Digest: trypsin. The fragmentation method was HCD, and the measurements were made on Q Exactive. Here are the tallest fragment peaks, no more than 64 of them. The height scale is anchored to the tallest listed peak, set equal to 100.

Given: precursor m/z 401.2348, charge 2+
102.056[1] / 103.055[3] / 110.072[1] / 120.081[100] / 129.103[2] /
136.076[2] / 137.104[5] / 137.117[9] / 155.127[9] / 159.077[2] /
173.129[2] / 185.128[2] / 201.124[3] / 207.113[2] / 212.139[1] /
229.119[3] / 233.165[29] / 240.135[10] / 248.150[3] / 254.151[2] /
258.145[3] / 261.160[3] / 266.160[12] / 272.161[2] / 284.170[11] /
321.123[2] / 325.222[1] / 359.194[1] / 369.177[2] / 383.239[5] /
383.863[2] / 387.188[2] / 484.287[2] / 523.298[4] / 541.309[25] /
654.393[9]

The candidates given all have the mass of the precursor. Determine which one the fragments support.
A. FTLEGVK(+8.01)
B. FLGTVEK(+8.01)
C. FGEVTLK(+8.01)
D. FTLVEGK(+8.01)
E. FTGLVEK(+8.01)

B, peptide FLGTVEK(+8.01). b and y ions matched to peaks: 2 for A, 7 for B, 2 for C, 2 for D and 4 for E.

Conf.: confident, 99%
Peak annotations: 102.056: imm. E | 120.081: imm. F | 137.117: y1-H2O | 155.127: y1 | 159.077: int(GT) | 173.129: int(TV-CO) | 201.124: int(TV) | 229.119: int(VE) | 233.165: a2 | 240.135: int(GTV-H2O) | 254.151: int(LGT-H2O) | 258.145: int(GTV) | 261.160: b2 | 266.160: y2-H2O | 272.161: int(LGT) | 284.170: y2 | 383.239: y3 | 387.188: int(GTVE) | 484.287: y4 | 523.298: y5-H2O | 541.309: y5 | 654.393: y6